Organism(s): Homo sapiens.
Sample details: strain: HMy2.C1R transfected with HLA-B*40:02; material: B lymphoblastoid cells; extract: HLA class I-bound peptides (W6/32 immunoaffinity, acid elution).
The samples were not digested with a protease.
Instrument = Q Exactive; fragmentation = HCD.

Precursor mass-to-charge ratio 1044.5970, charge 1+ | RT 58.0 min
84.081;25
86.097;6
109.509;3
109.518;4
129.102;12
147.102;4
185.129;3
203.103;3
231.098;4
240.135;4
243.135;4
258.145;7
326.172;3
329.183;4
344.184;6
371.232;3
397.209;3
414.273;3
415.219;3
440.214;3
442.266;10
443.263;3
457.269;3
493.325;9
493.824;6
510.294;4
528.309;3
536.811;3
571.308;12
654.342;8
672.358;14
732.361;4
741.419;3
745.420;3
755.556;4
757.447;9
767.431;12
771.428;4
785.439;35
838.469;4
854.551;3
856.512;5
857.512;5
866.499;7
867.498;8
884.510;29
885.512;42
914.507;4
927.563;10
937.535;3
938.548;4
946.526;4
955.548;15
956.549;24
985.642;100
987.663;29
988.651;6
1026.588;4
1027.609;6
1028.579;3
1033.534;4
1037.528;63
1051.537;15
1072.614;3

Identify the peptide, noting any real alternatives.
KEAIETIVAA
Chance of being right: 99%

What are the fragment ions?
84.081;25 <imm K-17>
86.097;6 <imm L/I>
109.509;3 <n/a>
109.518;4 <n/a>
129.102;12 <n/a>
147.102;4 <n/a>
185.129;3 <n/a>
203.103;3 <n/a>
231.098;4 <n/a>
240.135;4 <n/a>
243.135;4 <n/a>
258.145;7 <b(2)>
326.172;3 <int IET-18>
329.183;4 <b(3)>
344.184;6 <int IET>
371.232;3 <n/a>
397.209;3 <n/a>
414.273;3 <a(4)>
415.219;3 <int AIET>
440.214;3 <n/a>
442.266;10 <b(4)>
443.263;3 <n/a>
457.269;3 <int IETI>
493.325;9 <n/a>
493.824;6 <n/a>
510.294;4 <n/a>
528.309;3 <n/a>
536.811;3 <n/a>
571.308;12 <b(5)>
654.342;8 <b(6)-18>
672.358;14 <b(6)>
732.361;4 <n/a>
741.419;3 <n/a>
745.420;3 <n/a>
755.556;4 <n/a>
757.447;9 <a(7)>
767.431;12 <b(7)-18>
771.428;4 <n/a>
785.439;35 <b(7)>
838.469;4 <n/a>
854.551;3 <n/a>
856.512;5 <a(8)>
857.512;5 <a(8) isotope>
866.499;7 <b(8)-18>
867.498;8 <n/a>
884.510;29 <b(8)>
885.512;42 <n/a>
914.507;4 <n/a>
927.563;10 <n/a>
937.535;3 <b(9)-18>
938.548;4 <n/a>
946.526;4 <n/a>
955.548;15 <b(9)>
956.549;24 <n/a>
985.642;100 <n/a>
987.663;29 <n/a>
988.651;6 <n/a>
1026.588;4 <prec-18>
1027.609;6 <n/a>
1028.579;3 <n/a>
1033.534;4 <n/a>
1037.528;63 <n/a>
1051.537;15 <n/a>
1072.614;3 <n/a>

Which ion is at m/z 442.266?
What appears at m/z 442.266 is b(4), namely the first 4 residues (KEAI), charge 1+.